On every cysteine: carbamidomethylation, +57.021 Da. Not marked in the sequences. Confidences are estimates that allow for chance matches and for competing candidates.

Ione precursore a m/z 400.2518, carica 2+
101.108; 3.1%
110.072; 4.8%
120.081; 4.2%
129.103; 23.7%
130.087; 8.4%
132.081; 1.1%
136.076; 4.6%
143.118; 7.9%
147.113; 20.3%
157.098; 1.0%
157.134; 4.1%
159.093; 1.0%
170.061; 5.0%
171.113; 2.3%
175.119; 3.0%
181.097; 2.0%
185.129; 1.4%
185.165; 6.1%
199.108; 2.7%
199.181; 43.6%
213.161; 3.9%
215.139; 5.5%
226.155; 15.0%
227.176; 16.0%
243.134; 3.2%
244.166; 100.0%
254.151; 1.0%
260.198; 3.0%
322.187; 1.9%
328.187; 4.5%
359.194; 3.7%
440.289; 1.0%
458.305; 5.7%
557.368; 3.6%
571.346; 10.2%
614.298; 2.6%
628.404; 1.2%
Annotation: {"y1": 147.113, "y2": 260.198, "y4": 458.305, "y5": 557.368, "b2": 243.134, "y1-H2O": 129.103, "y1-NH3": 130.087, "y4-H2O": 440.289, "a2": 215.139, "imm(K)": 101.108}
Putative peptide: IEVPTIK [0.75]; IVEITPK [0.20]
More than one sequence is compatible with the scan.
Observed mass: 798.489 Da

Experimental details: Sample conditions: material: cell pellet. The proteins had been digested by trypsin. Instrument used: Q Exactive.